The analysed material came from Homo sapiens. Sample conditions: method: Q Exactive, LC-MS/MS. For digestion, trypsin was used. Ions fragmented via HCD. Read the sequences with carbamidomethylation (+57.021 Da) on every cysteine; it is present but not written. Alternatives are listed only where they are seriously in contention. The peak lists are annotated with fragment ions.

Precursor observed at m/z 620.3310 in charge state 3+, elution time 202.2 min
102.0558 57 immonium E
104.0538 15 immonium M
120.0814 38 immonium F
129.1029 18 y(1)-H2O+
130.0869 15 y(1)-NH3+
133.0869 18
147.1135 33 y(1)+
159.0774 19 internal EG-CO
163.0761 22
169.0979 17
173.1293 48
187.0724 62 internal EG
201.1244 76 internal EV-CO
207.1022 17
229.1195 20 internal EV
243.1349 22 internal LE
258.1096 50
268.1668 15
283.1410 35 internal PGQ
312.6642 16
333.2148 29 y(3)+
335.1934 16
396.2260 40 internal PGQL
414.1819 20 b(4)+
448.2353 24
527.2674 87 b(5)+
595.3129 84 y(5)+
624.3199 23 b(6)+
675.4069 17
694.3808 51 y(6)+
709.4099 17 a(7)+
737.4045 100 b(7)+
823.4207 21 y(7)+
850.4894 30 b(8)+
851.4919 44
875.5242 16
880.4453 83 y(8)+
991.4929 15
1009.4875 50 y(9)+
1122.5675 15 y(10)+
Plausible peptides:
1. MPGQLPILEGEVFDSVK | secure
Calculated monoisotopic mass: 1857.9546 Da; Precursor mass error: +8.9 ppm; Protein: Nucleoside diphosphate phosphatase ENTPD5 (ENTPD5, O75356); Neutral mass: 1857.971 Da; Residues whose order the peaks leave open: M1-Q4, F13-D14, S15-V16